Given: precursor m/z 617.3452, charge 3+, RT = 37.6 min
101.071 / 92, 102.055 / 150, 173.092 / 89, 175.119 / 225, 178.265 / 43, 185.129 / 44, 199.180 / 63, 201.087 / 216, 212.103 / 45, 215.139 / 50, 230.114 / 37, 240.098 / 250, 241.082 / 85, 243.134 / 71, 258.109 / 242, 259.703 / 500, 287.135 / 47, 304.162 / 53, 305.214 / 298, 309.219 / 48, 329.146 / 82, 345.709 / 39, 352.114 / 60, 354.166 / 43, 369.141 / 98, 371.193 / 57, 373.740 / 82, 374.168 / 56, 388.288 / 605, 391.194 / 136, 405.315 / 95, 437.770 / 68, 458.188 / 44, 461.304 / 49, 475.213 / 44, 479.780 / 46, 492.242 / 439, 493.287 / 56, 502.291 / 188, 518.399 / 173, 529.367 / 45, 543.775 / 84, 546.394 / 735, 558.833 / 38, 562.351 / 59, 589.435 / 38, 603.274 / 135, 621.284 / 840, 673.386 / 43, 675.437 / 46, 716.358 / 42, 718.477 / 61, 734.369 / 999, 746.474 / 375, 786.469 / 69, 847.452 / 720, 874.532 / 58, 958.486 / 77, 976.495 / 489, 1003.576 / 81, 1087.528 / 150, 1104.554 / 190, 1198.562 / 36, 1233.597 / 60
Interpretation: K(tmtpro)LAEQELIETSER
How sure: 50%
Alternative assignments: (tmtpro)-KLAEQELIETSER, probability 50%
The site of the modification is ambiguous.
Measured neutral mass: 1849.014 Da
Marked peaks, taking the likeliest candidate: 175.119: y1, 304.162: y2, 391.194: y3, 492.242: y4, 621.284: y5, 734.369: y6, 847.452: y7, 976.495: y8, 1104.554: y9, 1233.597: y10, 546.394: b2, 309.219: b3^2+, 746.474: b4, 373.740: b4^2+, 874.532: b5, 437.770: b5^2+, 1003.576: b6, 502.291: b6^2+, 558.833: b7^2+, 287.135: y2-NH3, 374.168: y3-NH3, 475.213: y4-NH3, 603.274: y5-H2O, 716.358: y6-H2O, 958.486: y8-H2O, 1087.528: y9-NH3, 543.775: y9-H2O^2+, 529.367: b2-NH3, 493.287: b6-H2O^2+, 405.315: a1, 518.399: a2, 589.435: a3, 718.477: a4, 173.092: int. AE-CO, 185.129: int. LA, 201.087: int. AE, 215.139: int. EL-CO, 230.114: int. EQ-CO, 240.098: int. EQ-H2O, 243.134: int. EL, 258.109: int. EQ, 329.146: int. AEQ, 371.193: int. QEL, 458.188: int. AEQE, 101.071: immonium Q, 102.055: immonium E, 305.214: intact tag

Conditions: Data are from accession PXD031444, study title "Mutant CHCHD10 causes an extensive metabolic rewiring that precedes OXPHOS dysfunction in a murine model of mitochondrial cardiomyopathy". The sample derives from Mus musculus. Sample conditions: material: heart. Protease used: trypsin. How were the spectra acquired? On Orbitrap Fusion Lumos, using HCD.